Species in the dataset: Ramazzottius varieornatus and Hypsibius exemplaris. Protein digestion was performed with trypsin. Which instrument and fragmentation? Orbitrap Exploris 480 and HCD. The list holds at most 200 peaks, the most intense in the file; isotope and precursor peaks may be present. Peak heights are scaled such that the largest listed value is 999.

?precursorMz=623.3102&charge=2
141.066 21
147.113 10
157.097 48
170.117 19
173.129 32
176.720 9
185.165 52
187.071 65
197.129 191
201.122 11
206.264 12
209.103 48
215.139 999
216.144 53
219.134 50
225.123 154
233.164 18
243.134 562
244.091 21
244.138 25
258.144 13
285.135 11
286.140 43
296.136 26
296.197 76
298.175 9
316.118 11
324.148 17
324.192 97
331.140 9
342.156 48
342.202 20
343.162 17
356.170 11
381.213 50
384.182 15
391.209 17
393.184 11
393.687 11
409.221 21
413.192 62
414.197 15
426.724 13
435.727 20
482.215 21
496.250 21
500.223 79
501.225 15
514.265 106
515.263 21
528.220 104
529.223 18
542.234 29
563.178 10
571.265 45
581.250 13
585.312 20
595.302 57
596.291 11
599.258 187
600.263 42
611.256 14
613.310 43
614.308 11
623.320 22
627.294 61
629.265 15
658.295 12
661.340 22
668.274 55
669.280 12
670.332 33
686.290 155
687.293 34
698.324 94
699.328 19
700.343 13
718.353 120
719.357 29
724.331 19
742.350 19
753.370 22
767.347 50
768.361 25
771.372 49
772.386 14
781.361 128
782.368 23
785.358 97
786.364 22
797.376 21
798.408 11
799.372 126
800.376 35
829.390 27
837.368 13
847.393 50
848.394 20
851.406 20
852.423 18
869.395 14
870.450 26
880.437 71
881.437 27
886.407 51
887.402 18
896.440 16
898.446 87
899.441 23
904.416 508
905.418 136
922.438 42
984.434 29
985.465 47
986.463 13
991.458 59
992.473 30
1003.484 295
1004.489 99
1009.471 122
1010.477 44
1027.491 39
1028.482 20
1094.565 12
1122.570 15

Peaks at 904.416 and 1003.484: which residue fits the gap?
The spacing comes out at 99.068. That corresponds to valine (V), residue mass 99.068.

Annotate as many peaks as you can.
internal VG = 157.097, internal GE = 187.071, y2-H2O+ = 201.122, internal HA = 209.103, a2+ = 215.139, a2+ 13C = 216.144, y2+ = 219.134, b2-H2O+ = 225.123, b2+ = 243.134, internal GEG = 244.091, b2+ 13C = 244.138, internal FH = 285.135, internal VGE = 286.140, internal HAS = 296.136, b3-H2O+ = 324.192, internal GFH = 342.156, b3+ = 342.202, internal VGEG = 343.162, internal FHA = 356.170, b4-H2O+ = 381.213, internal HASI = 409.221, internal GFHA = 413.192, internal GFHA 13C = 414.197, y5-H2O+ = 496.250, y5+ = 514.265, y6+ = 661.340, y7-H2O+ = 700.343, y7+ = 718.353, y7+ 13C = 719.357, y8-H2O+ = 829.390, y8+ = 847.393, y8+ 13C = 848.394, b8-H2O+ = 851.406, y9-H2O+ = 886.407, y9+ = 904.416, y9+ 13C = 905.418, b9-H2O+ = 922.438, y10-H2O+ = 985.465, y10-H2O+ 13C = 986.463, y10+ = 1003.484, y10+ 13C = 1004.489, b10-H2O+ = 1009.471, b10-H2O+ 13C = 1010.477, b10+ = 1027.491, b11-H2O+ = 1122.570

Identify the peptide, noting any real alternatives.
ELVGEGFHASIS
Estimated probability: 0.99

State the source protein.
CAHS4 (RvY_00868-1, A0A1D1UP25, Ramazzottius varieornatus), residues 64 to 75.